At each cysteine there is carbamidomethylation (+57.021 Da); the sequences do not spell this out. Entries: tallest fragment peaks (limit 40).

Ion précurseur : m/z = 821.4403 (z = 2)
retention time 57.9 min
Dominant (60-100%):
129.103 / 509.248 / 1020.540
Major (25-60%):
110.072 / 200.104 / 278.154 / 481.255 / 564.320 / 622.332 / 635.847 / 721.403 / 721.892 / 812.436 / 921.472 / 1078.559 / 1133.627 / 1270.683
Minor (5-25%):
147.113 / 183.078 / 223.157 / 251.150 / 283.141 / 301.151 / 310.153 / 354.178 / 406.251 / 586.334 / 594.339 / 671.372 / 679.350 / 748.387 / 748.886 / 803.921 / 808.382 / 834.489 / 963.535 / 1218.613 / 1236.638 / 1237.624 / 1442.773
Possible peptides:
1) AQTAHIVLEDGTKMK [99%]
Monoisotopic mass: 1640.8556 Da
Bond coverage: 12 of 14
Protein: Carbamoyl-phosphate synthase [ammonia], mitochondrial (CPS1, P31327)
Organism: Homo sapiens
Neutral mass: 1640.866 Da
Residues whose order the peaks leave open: A1-Q2, G11-T12
Fragment matches: 110.072 [imm H] | 129.103 [y1-H2O] | 147.113 [y1] | 183.078 [b2-NH3] | 200.104 [b2] | 223.157 [HI-CO internal] | 251.150 [HI internal] | 278.154 [y2] | 283.141 [b3-H2O] | 301.151 [b3] | 310.153 [TAH internal] | 354.178 [b4-H2O] | 406.251 [y3] | 481.255 [a5] | 509.248 [b5] | 564.320 [y5] | 594.339 [a6] | 622.332 [b6] | 635.847 [y11++] | 671.372 [y12++] | 679.350 [y6] | 721.403 [b7] | 721.892 [y13++] | 748.387 [b14++] | 748.886 [b14++ iso1] | 808.382 [y7] | 812.436 [precursor-H2O++] | 834.489 [b8] | 921.472 [y8] | 963.535 [b9] | 1020.540 [y9] | 1078.559 [b10] | 1133.627 [y10] | 1218.613 [b12-H2O] | 1236.638 [b12] | 1270.683 [y11] | 1442.773 [y13]

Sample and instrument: Biological source: Homo sapiens. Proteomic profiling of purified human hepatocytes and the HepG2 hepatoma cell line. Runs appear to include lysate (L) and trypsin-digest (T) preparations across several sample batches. Experimental condition: method: Q Exactive, LC-MS/MS. The protease used was trypsin. Precursor fragmentation: HCD.